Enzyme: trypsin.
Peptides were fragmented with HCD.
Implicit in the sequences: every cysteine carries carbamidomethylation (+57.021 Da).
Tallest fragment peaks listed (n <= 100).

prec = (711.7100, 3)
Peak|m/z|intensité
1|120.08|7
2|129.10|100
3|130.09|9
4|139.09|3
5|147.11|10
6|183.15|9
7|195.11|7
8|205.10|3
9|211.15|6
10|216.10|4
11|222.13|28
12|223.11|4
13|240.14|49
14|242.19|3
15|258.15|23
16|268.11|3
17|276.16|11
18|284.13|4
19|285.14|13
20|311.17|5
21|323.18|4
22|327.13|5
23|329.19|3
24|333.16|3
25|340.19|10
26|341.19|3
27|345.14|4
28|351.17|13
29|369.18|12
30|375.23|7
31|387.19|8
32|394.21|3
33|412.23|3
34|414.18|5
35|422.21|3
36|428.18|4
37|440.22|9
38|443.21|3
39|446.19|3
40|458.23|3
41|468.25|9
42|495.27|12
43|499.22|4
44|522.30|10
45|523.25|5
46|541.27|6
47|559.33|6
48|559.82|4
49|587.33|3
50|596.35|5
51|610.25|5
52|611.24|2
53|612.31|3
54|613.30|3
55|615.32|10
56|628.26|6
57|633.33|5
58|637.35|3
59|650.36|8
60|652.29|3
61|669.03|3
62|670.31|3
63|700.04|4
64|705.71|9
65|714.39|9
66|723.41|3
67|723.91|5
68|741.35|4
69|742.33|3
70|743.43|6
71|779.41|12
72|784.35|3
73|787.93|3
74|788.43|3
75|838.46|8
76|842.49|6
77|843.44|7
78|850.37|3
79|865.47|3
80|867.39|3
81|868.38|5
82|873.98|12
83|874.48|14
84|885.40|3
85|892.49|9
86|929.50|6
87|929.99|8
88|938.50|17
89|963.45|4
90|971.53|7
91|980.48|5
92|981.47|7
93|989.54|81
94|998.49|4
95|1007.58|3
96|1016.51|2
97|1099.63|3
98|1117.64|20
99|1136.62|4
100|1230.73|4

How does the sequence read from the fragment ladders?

Precursor at m/z 711.7100 and 3+, hence neutral mass 2132.108 Da.

Series: y; read from: C-terminus; start: water plus a proton (19.018):
y1 147.11: +128.09 = K
y2 276.16: +129.05 = E
y3 375.23: +99.07 = V
y4 522.30: +147.07 = F
y5 650.36: +128.06 = Q
y6 779.41: +129.05 = E
y7 892.49: +113.08 = L/I
y8 989.54: +97.05 = P
y9 1117.64: +128.10 = K
y10 1230.73: +113.09 = L/I
Last y ion to whole peptide (MH+): 902.39 = an unread stretch

Here is the b series, read from the N-terminus and starting from a proton (1.007):
b2 258.15: +257.14 = a gap that may be E + K, or R + T (this step gives no order)
b3 387.19: +129.04 = E
b4 458.23: +71.04 = A
b ion 1016.51: +558.28 = an unread stretch

The complement of y 1230.73 lies 445.16 from b 458.23: an unread stretch

These singly charged ions give only part of the sequence: [gap 257.14]EA[gap 445.16]LKPLEQFVEK. I and L are not distinguished.

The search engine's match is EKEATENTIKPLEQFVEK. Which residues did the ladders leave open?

The gap of 257.14 is EK, calculated 257.138.
The gap of 445.16 is TENT, calculated 445.181.
Whole peptide: calculated 2132.100 Da, measured 2132.108.

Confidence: 99%
Ion assignments: 147.11 y1; 276.16 y2; 375.23 y3; 522.30 y4; 650.36 y5; 779.41 y6; 892.49 y7; 989.54 y8; 495.27 y8++; 1117.64 y9; 1230.73 y10; 723.41 y12++; 787.93 y13++; 838.46 y14++; 873.98 y15++; 938.50 y16++; 258.15 b2; 387.19 b3; 458.23 b4; 1016.51 b9; 929.50 b16++; 129.10 y1-H2O; 130.09 y1-NH3; 633.33 y5-NH3; 874.48 y7-H2O; 971.53 y8-H2O; 1099.63 y9-H2O; 865.47 y15-NH3++; 929.99 y16-NH3++; 240.14 b2-H2O; 369.18 b3-H2O; 440.22 b4-H2O; 541.27 b5-H2O; 784.35 b7-H2O; 885.40 b8-H2O; 443.21 b8-H2O++; 998.49 b9-H2O; 705.71 precursor-H2O+++; 183.15 internal PL-CO; 211.15 internal PL; 216.10 internal NT; 242.19 internal IK; 311.17 internal KEA-H2O; 327.13 internal TEN-H2O; 329.19 internal KEA; 340.19 internal PLE; 345.14 internal TEN; 446.19 internal TENT; 615.32 internal PLEQF; 714.39 internal PLEQFV; 120.08 imm(F); 723.91 y12++ M+1; 788.43 y13++ M+1